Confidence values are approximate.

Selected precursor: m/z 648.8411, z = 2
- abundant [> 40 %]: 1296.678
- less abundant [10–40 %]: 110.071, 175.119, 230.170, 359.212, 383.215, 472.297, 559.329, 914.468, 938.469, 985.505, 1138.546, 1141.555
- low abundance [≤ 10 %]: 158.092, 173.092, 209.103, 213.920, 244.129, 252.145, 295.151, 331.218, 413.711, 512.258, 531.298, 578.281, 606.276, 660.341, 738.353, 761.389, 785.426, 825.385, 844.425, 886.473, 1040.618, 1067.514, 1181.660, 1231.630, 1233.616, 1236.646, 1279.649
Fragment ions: 175.119 y1; 383.215 y3; 512.258 y4; 738.353 y6; 825.385 y7; 938.469 y8; 359.212 b1; 472.297 b2; 559.329 b3; 785.426 b5; 914.468 b6; 985.505 b7; 158.092 y1-NH3; 295.151 y2-NH3; 331.218 a1; 886.473 a6; 1296.678 precursor; 209.103 int(AH); 110.071 H immonium; 230.170 tag ion
Rank 1: (tmt)-ELSPEEAHR, 0.99
Modified residues: a TMT 6/10/11-plex tag on the N-terminus | Monoisotopic mass: 1295.6673 Da | From protein: Periplakin (PPL, O60437) | Taxon: Homo sapiens | Order taken from the database: P4-E5

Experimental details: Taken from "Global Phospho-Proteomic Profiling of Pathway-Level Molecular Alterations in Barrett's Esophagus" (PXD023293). This one is from Homo sapiens. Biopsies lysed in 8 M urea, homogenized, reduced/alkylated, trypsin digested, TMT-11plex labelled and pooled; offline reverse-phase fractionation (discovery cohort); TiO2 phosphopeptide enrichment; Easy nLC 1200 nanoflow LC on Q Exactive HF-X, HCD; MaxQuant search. Sample conditions: material: esophageal biopsy; multiplexed: Barrett's esophagus, paired adjacent normal and non-Barrett's control biopsies. Protease used: trypsin. The data come from Q Exactive HF-X. The software merged each recognised isotope cluster into one peak at charge 1.